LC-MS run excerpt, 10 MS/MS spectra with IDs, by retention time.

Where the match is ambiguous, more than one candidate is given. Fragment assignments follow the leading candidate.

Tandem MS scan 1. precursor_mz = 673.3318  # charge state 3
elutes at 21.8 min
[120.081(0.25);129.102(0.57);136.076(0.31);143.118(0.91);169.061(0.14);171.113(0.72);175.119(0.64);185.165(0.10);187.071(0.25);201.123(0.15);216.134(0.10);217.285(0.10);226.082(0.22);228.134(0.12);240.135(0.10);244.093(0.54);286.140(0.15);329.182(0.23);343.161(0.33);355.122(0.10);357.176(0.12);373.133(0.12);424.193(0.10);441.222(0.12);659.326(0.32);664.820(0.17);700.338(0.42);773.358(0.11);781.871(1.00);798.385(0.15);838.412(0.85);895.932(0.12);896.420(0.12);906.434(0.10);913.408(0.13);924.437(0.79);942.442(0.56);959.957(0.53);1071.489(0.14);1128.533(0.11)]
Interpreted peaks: 175.119 (y1), 441.222 (y3), 659.326 (y5), 942.442 (y8), 1071.489 (y9), 664.820 (y11 2+), 700.338 (y12 2+), 781.871 (y13 2+), 838.412 (y14 2+), 895.932 (y15 2+), 924.437 (y16 2+), 959.957 (y17 2+), 171.113 (b2), 228.134 (b3), 343.161 (b4), 424.193 (y3-NH3), 773.358 (y13-NH3 2+), 143.118 (a2), 169.061 (int. GE-H2O), 187.071 (int. GE), 244.093 (int. AGD), 286.140 (int. GDI), 357.176 (int. AGDI), 120.081 (immonium F), 136.076 (immonium Y)
ID: VAGDIYATREPGEAFHER 99%
Formula: C88H132N26O29; Mass error: +4.1 ppm; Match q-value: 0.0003; From protein: Putative 26S proteasome regulatory subunit (AA0117_g8280, A0A177D6P8); Protein positions: 428-445; Precursor neutral mass: 2016.974 Da

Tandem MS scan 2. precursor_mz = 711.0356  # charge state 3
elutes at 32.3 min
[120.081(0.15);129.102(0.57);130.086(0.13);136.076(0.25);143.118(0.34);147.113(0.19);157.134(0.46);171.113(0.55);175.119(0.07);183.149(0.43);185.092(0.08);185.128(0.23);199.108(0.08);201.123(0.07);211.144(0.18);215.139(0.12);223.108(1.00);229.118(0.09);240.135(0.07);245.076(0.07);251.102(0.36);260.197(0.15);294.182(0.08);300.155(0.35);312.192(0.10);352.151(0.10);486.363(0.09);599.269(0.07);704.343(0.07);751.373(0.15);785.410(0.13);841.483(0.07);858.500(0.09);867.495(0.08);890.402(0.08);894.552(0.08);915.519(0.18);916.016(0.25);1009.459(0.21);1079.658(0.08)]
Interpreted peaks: 147.113 (y1), 260.197 (y2), 486.363 (y4), 785.410 (y14 2+), 251.102 (b2), 352.151 (b3), 129.102 (y1-H2O), 130.086 (y1-NH3), 223.108 (a2), 294.182 (int. TPI-H2O), 312.192 (int. TPI), 136.076 (immonium Y)
ID: SYTPITSDEDKGHVDLLIK 90%
Formula: C94H151N23O33; Mass error: +0.2 ppm; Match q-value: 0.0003; Precursor neutral mass: 2130.085 Da

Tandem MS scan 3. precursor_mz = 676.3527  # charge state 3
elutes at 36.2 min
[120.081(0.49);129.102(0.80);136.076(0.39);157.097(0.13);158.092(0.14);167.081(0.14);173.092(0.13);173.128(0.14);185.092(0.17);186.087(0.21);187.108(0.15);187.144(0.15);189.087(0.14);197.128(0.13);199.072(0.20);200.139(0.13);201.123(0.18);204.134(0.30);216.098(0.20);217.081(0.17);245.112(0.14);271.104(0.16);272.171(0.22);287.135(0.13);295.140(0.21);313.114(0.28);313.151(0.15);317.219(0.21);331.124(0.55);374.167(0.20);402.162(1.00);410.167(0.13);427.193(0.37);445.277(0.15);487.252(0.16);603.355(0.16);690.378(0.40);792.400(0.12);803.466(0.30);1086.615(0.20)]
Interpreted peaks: 204.134 (y2), 317.219 (y3), 445.277 (y5), 690.378 (y8), 803.466 (y9), 1086.615 (y12), 217.081 (b2), 331.124 (b3), 402.162 (b4), 129.102 (y1-H2O), 187.108 (y2-NH3), 199.072 (b2-H2O), 313.114 (b3-H2O), 189.087 (a2), 374.167 (a4), 157.097 (int. PS-CO), 158.092 (int. NA-CO), 167.081 (int. PS-H2O), 173.128 (int. IS-CO), 185.092 (int. PS), 186.087 (int. NA), 201.123 (int. IS), 216.098 (int. TN), 287.135 (int. TNA), 295.140 (int. PSQ-H2O), 313.151 (int. PSQ), 427.193 (int. PSQN)
ID: DTNAIPSQNPSVISSAGAIGK 99%
Formula: C85H143N25O32; Mass error: +1.6 ppm; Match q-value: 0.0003; Precursor neutral mass: 2026.036 Da

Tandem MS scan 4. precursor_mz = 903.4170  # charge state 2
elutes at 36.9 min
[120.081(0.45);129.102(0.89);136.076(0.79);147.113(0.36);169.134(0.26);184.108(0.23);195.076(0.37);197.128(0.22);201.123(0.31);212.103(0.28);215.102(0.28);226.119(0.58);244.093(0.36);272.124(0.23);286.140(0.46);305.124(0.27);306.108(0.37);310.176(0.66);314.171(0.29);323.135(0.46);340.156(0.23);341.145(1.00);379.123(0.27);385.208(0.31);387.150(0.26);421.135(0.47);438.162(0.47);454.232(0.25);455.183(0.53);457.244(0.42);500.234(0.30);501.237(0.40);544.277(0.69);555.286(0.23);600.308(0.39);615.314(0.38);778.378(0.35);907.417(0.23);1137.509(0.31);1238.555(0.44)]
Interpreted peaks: 147.113 (y1), 310.176 (y2), 457.244 (y3), 544.277 (y4), 615.314 (y5), 778.378 (y6), 907.417 (y7), 1137.509 (y9), 1238.555 (y10), 212.103 (b2), 455.183 (b4), 129.102 (y1-H2O), 195.076 (b2-NH3), 323.135 (b3-NH3), 438.162 (b4-NH3), 184.108 (a2), 226.119 (int. PQ), 244.093 (int. QD), 341.145 (int. PQD), 454.232 (int. PQDI), 120.081 (immonium F), 136.076 (immonium Y)
ID: NPQDITTEEYASFYK 99%
Formula: C81H116N18O29; Mass error: +2.2 ppm; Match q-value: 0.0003; Precursor neutral mass: 1804.819 Da

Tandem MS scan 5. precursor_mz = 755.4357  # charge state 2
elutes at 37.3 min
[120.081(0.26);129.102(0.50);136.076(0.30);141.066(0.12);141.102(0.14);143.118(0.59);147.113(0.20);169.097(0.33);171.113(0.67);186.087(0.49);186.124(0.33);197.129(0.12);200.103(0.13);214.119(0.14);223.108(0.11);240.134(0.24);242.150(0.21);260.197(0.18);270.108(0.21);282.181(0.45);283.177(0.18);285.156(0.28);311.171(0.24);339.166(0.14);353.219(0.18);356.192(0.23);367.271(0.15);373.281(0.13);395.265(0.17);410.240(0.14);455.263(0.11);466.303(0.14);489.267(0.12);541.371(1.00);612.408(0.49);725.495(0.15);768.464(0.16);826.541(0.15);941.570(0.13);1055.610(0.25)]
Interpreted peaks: 147.113 (y1), 260.197 (y2), 373.281 (y3), 541.371 (y5), 612.408 (y6), 725.495 (y7), 826.541 (y8), 941.570 (y9), 1055.610 (y10), 171.113 (b2), 242.150 (b3), 356.192 (b4), 455.263 (b5), 129.102 (y1-H2O), 339.166 (b4-NH3), 143.118 (a2), 141.102 (int. AP-CO), 169.097 (int. AP), 186.087 (int. AN), 186.124 (int. NV-CO), 214.119 (int. NV), 240.134 (int. APA), 282.181 (int. IAP), 285.156 (int. VAN), 353.219 (int. IAPA), 395.265 (int. PALI)
ID: AVANVNDTIAPALIK 99%
Formula: C67H116N18O21; Mass error: +0.4 ppm; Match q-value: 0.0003; From protein: Enolase (ENO, Q9HDT3); Protein positions: 65-79; Precursor neutral mass: 1508.857 Da

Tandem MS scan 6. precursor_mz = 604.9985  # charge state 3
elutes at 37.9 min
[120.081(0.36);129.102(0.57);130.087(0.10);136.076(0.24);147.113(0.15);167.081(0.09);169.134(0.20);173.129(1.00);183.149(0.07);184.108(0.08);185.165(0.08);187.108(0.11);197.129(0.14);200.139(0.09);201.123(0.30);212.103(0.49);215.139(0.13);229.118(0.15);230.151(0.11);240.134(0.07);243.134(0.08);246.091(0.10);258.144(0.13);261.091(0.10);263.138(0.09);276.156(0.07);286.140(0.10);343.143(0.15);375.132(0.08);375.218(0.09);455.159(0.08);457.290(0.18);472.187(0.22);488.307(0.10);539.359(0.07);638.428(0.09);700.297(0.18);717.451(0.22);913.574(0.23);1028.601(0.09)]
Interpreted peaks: 147.113 (y1), 276.156 (y2), 488.307 (y4), 717.451 (y6), 913.574 (y8), 457.290 (y8 2+), 1028.601 (y9), 201.123 (b2), 129.102 (y1-H2O), 130.087 (y1-NH3), 258.144 (y2-H2O), 173.129 (a2), 343.143 (int. PNM), 375.132 (int. NME), 472.187 (int. PNME), 539.359 (int. PVTKL), 638.428 (int. PVTKLV), 700.297 (int. PNMEID)
ID: TVPNMEIDPVTKLVEK 99%
Formula: C80H137N19O26S; Mass error: +1.9 ppm; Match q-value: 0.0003; From protein: Beta-Ala-His dipeptidase (AA0117_g7085, A0A177DVY3); Protein positions: 343-358; Precursor neutral mass: 1811.974 Da

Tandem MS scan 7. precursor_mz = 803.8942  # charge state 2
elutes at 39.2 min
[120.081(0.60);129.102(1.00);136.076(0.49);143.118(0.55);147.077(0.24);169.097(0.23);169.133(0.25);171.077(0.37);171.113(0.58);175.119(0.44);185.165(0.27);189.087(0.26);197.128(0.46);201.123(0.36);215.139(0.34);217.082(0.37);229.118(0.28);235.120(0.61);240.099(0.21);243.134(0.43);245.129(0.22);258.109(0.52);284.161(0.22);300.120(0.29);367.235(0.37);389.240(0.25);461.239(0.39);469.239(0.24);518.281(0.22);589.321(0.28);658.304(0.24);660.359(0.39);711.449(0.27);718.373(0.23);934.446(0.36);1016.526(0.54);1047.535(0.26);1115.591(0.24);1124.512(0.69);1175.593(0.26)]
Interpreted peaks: 389.240 (y3), 518.281 (y4), 589.321 (y5), 660.359 (y6), 1016.526 (y10), 1115.591 (y11), 129.102 (y1-H2O), 258.109 (b3-H2O), 147.077 (a2)
ID: SSTSEVGDAIAAELEK 90%
Formula: C66H111N17O29; Mass error: +0.3 ppm; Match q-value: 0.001; From protein: 3-isopropylmalate dehydrogenase (AA0117_g672, A0A177DVU7); Protein positions: 346-361; Precursor neutral mass: 1605.774 Da

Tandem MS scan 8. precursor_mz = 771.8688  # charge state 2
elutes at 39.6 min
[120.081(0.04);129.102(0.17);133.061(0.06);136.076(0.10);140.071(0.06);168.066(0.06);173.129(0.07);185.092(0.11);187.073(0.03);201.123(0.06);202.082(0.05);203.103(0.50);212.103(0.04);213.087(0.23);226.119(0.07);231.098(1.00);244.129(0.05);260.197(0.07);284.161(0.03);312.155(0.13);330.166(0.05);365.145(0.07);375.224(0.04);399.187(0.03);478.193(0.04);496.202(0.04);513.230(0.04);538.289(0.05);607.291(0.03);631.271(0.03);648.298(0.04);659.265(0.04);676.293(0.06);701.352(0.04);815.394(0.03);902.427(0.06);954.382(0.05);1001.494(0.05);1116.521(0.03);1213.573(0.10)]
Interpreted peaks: 260.197 (y2), 375.224 (y3), 538.289 (y4), 701.352 (y5), 815.394 (y6), 902.427 (y7), 1001.494 (y8), 1116.521 (y9), 1213.573 (y10), 607.291 (y10 2+), 231.098 (b2), 330.166 (b3), 213.087 (b2-H2O), 312.155 (b3-H2O), 203.103 (a2), 202.082 (int. SN), 244.129 (int. DK), 365.145 (int. SNY), 399.187 (int. PDVS), 513.230 (int. PDVSN), 676.293 (int. PDVSNY), 136.076 (immonium Y)
ID: TEVPDVSNYYDKL 99%
Formula: C69H103N15O25; Mass error: -1.2 ppm; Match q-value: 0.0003; From protein: Elongation factor 2 (AA0117_g10212, A0A177DKK1); Protein positions: 831-843; Precursor neutral mass: 1541.723 Da

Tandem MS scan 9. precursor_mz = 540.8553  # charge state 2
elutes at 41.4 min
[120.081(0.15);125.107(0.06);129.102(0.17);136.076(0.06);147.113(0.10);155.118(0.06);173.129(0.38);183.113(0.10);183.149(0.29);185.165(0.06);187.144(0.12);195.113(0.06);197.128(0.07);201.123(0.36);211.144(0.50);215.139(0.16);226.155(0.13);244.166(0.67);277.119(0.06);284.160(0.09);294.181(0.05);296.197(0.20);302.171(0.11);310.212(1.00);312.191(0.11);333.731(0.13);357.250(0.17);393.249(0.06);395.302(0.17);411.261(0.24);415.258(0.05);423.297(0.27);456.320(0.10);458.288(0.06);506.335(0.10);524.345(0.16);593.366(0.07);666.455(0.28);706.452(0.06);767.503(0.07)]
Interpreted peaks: 147.113 (y1), 244.166 (y2), 357.250 (y3), 456.320 (y4), 666.455 (y6), 333.731 (y6 2+), 767.503 (y7), 201.123 (b2), 415.258 (b4), 129.102 (y1-H2O), 226.155 (y2-H2O), 183.113 (b2-H2O), 296.197 (b3-H2O), 706.452 (b7-H2O), 173.129 (a2), 284.160 (int. SLT-H2O), 294.181 (int. LTP-H2O), 302.171 (int. SLT), 310.212 (int. PIV), 312.191 (int. LTP), 411.261 (int. TPIV), 423.297 (int. PIVI)
ID: LSLTPIVIPK 99%
Formula: C52H93N11O13; Mass error: +0.6 ppm; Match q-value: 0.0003; Precursor neutral mass: 1079.696 Da

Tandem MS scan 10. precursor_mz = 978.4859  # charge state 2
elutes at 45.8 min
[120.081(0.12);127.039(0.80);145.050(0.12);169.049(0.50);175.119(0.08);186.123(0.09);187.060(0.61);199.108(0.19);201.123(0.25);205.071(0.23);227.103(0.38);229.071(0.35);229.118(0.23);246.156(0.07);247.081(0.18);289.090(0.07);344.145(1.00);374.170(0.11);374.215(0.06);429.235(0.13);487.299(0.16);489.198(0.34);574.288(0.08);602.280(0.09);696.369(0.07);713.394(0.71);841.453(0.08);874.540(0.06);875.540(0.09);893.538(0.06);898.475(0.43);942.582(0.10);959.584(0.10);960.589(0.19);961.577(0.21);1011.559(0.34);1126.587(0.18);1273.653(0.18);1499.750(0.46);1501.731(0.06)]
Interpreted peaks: 175.119 (y1), 246.156 (y2), 374.215 (y3), 487.299 (y4), 713.394 (y6), 841.453 (y7), 898.475 (y8), 1011.559 (y9), 1126.587 (y10), 1273.653 (y11), 1499.750 (y13), 229.118 (b2), 344.145 (b3), 696.369 (y6-NH3), 201.123 (a2), 199.108 (int. PE-CO), 227.103 (int. PE), 374.170 (int. PEF), 489.198 (int. PEFD), 602.280 (int. PEFDL), 120.081 (immonium F)
ID: IDDIPEFDLGQPELQAR 99%
Formula: C86H134N22O30; Mass error: -3.3 ppm; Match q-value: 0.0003; From protein: Glc8 protein (AA0117_g9454, A0A177D4B8); Protein positions: 164-180; Precursor neutral mass: 1954.957 Da

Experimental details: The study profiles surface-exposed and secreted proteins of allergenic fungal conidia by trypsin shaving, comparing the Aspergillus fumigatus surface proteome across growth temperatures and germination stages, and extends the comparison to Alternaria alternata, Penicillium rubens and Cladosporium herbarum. The sample: organism: Alternaria alternata; material: resting conidia. Digestion protease: trypsin. The peptides were measured on Q Exactive.